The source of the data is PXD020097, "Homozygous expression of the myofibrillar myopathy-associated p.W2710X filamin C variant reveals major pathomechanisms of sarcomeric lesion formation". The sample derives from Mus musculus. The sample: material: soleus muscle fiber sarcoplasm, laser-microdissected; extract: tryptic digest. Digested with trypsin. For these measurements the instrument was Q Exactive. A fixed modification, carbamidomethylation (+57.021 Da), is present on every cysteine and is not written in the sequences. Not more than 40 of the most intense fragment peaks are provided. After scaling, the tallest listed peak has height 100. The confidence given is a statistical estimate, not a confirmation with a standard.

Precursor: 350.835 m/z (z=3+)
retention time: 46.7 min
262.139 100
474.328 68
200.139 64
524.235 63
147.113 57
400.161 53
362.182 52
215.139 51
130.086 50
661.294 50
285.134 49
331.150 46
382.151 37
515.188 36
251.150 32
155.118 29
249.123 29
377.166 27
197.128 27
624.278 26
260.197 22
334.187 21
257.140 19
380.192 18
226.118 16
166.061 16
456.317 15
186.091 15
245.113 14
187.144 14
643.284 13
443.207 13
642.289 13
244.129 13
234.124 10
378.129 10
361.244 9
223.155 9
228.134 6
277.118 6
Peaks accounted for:
mz,ion
262.14,y2
524.24,y4
147.11,y1
400.16,int HFD
362.18,int EIH-H2O
130.09,y1-NH3
661.29,y5
331.15,y5(2+)
515.19,int HFDD
249.12,a2
377.17,y3
380.19,int EIH
245.11,y2-NH3
643.28,y5-H2O
443.21,y7-H2O(2+)
244.13,y2-H2O
378.13,int FDD
277.12,b2
Candidate sequences:
  FEIHFDDK - firm
Mods: none; Elemental formula: C49H67N11O15; Calculated mass: 1049.4818 Da; Matched intensity: 53%; Bond coverage: 6 of 7; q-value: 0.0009